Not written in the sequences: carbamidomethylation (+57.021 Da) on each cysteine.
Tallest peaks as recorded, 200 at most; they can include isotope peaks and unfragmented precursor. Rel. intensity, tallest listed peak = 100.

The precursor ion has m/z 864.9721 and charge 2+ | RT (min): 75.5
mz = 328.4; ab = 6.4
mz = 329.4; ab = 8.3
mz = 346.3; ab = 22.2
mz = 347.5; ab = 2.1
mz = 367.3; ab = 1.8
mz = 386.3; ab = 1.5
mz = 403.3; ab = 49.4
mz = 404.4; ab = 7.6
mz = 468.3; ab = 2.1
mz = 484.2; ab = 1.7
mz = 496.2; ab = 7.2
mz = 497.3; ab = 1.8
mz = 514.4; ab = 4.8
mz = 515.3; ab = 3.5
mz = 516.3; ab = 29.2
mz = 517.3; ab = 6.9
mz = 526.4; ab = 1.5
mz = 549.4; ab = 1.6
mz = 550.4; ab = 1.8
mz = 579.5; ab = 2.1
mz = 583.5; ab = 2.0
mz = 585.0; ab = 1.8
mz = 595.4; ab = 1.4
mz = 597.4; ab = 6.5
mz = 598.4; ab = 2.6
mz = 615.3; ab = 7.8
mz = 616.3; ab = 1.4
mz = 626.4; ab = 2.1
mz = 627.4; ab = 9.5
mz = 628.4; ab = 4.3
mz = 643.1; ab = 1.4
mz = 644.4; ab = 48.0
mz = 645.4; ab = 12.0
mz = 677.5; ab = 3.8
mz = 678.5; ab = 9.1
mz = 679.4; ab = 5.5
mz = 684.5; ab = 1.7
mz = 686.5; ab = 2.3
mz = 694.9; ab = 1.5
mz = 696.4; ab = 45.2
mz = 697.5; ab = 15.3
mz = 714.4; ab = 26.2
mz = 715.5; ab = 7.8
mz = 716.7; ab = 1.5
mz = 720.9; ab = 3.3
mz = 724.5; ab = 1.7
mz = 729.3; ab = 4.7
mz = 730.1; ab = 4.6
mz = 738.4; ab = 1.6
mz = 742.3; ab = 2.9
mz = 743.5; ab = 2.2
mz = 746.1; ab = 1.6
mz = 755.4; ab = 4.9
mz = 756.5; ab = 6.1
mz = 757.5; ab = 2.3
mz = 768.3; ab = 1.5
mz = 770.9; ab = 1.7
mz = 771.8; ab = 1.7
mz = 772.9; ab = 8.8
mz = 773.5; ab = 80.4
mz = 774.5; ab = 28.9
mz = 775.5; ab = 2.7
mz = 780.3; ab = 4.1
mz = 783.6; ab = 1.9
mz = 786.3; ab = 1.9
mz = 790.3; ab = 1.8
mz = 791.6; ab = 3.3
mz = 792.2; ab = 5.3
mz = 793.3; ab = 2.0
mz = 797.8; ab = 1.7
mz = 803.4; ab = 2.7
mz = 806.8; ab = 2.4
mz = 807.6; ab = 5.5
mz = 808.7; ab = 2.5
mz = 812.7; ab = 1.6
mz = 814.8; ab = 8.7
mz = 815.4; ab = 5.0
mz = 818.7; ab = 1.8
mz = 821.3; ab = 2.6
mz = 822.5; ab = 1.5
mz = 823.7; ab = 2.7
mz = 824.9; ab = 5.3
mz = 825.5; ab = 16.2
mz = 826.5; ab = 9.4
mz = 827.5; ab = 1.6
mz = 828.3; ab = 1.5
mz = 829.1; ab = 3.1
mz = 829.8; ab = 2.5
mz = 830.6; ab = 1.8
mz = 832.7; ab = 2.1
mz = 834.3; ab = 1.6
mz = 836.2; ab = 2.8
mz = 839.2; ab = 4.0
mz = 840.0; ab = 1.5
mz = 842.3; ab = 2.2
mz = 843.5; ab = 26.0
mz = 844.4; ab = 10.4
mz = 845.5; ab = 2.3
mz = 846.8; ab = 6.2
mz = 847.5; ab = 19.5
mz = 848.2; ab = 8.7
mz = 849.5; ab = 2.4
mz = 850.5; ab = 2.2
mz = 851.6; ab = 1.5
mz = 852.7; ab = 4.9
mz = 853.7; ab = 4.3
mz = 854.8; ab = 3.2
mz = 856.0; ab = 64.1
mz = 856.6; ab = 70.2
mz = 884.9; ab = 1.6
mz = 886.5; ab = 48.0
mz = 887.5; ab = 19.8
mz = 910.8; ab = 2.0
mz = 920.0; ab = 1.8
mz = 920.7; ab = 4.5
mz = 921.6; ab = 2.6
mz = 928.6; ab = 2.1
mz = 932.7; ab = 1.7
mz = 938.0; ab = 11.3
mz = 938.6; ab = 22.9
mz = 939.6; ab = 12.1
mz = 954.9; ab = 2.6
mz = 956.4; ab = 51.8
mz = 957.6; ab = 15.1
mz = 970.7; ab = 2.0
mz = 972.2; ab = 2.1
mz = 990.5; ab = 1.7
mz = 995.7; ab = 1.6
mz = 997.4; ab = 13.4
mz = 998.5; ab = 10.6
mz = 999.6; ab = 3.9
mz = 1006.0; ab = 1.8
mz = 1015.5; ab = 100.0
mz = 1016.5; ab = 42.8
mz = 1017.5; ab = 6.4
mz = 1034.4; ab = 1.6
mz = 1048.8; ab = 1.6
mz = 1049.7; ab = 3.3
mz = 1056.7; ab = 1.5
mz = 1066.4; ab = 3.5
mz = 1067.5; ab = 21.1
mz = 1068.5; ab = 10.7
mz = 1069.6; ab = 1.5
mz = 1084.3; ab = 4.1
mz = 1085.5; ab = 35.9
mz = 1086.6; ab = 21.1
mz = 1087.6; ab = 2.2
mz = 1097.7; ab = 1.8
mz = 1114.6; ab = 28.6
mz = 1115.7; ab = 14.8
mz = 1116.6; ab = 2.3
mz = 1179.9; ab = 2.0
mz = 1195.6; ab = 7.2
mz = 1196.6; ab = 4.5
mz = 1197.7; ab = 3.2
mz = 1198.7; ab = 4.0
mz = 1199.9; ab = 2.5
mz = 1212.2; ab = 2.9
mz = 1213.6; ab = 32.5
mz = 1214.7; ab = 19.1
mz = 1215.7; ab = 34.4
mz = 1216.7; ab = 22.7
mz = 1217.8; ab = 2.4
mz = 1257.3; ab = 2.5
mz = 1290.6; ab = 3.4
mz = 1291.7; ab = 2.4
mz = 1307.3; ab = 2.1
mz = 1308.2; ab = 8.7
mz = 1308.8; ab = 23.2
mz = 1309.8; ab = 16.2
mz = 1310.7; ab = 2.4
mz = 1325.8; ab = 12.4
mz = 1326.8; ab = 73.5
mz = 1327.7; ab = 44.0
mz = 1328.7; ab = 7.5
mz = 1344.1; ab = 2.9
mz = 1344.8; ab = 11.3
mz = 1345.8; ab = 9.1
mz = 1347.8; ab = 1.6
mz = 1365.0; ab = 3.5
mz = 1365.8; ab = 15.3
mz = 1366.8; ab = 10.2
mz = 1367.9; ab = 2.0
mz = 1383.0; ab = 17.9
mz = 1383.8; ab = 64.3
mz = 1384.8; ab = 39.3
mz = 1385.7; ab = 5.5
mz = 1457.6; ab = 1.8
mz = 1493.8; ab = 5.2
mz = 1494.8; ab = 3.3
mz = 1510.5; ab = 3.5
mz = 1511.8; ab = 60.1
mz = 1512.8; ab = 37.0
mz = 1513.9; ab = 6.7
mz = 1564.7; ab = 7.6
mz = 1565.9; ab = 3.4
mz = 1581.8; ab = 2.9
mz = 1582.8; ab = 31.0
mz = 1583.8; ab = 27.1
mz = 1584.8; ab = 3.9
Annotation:
mz,ion
346.3,y3
403.3,y4
516.3,y5
644.4,y6
773.5,y7
886.5,y8
1015.5,y9
1114.6,y10
1215.7,y11
1344.8,y12
514.4,b5
615.3,b6
714.4,b7
843.5,b8
956.4,b9
1085.5,b10
1213.6,b11
1326.8,b12
1383.8,b13
1511.8,b14
1582.8,b15
626.4,y6-H2O
627.4,y6-NH3
755.4,y7-H2O
997.4,y9-H2O
1198.7,y11-NH3
496.2,b5-H2O
597.4,b6-H2O
696.4,b7-H2O
825.5,b8-H2O
938.6,b9-H2O
1067.5,b10-H2O
1195.6,b11-H2O
1365.8,b13-H2O
1493.8,b14-H2O
815.4,a8
928.6,a9
856.0,parent-H2O++
404.4,y4 isotope
497.3,b5-H2O isotope
517.3,y5 isotope
598.4,b6-H2O isotope
616.3,b6 isotope
628.4,y6-NH3 isotope
645.4,y6 isotope
697.5,b7-H2O isotope
715.5,b7 isotope
774.5,y7 isotope
826.5,b8-H2O isotope
844.4,b8 isotope
887.5,y8 isotope
939.6,b9-H2O isotope
957.6,b9 isotope
1016.5,y9 isotope
1068.5,b10-H2O isotope
1086.6,b10 isotope
1115.7,y10 isotope
1199.9,y11-NH3 isotope
1214.7,b11 isotope
1216.7,y11 isotope
1327.7,b12 isotope
1345.8,y12 isotope
1366.8,b13-H2O isotope
1384.8,b13 isotope
1512.8,b14 isotope
1583.8,b15 isotope
Potential peptides: {"GLTLETVEIEQLGQAK": "99%"}
Mods: none; Chemical formula: C75H129N19O27; Error: -0.5 ppm; Explained intensity: 73%; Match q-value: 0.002; From protein: Chaperonin GroEL (groEL, P0C923); Residues: 305-320; Taxon: Borreliella burgdorferi; Precursor neutral mass: 1727.930 Da; Peptide ends: one end was not made by the enzyme; Order not fixed by the main ion series: G1-L4

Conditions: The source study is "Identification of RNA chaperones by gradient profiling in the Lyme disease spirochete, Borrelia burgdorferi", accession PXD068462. The specimen is from Borreliella burgdorferi. Gradient profiling of Borrelia burgdorferi lysate on a glycerol gradient to find RNA-binding proteins that co-sediment with small RNAs and nascent mRNAs. Proteins in each gradient fraction of one lysate were identified by label-free LC-MS/MS; candidate proteins were then tested for RNA chaperone activity in vitro. Sample conditions: run type: fraction series; strain: B31-5A4; material: cell lysate; medium: BSK-II medium; extract: glycerol gradient 10-40% fraction; fraction: fraction 7. The protease here was trypsin. How were the spectra acquired? On LTQ Orbitrap Velos, using CID. Fragment m/z values are accurate only to about 0.5.